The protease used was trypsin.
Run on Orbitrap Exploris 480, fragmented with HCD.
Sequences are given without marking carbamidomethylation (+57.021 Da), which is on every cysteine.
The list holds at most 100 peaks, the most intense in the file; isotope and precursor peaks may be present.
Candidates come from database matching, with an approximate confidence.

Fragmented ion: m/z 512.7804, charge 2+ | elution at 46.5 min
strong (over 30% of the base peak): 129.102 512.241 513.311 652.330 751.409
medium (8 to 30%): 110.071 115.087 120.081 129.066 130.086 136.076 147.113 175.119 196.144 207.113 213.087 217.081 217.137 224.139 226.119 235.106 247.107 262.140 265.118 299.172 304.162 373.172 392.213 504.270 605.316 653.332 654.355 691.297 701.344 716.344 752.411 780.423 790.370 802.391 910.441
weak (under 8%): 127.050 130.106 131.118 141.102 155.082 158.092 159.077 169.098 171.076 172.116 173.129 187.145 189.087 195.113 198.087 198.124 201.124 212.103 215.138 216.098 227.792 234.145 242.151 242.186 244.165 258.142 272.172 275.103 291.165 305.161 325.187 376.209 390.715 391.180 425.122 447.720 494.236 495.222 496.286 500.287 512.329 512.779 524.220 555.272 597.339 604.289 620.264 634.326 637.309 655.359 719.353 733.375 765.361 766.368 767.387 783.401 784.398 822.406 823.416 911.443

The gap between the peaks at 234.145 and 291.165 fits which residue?
They sit 57.020 apart, and that matches glycine (G) (residue mass 57.021).

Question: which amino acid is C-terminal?
Lysine, written K.

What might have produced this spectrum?
MLKPYTGSK (prob. 99%)

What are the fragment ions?
* 129.10 = y(1)-H2O
* 130.09 = y(1)-NH3
* 130.11 = y(1)-H2O iso1
* 136.08 = imm. Y
* 147.11 = y(1)
* 217.14 = a(2)
* 234.15 = y(2)
* 291.17 = y(3)
* 390.72 = y(7)++
* 392.21 = y(4)
* 504.27 = precursor-NH3++
* 512.78 = precursor++
* 555.27 = y(5)
* 634.33 = y(6)-H2O
* 652.33 = y(6)
* 653.33 = y(6) iso1
* 780.42 = y(7)

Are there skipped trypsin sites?
No, none.

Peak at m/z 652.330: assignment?
That's y(6) at m/z 652.330, in other words the last 6 residues (PYTGSK), charge 1+.

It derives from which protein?
DNA mismatch repair protein Msh6 (Msh6, P54276), residues 147 to 155.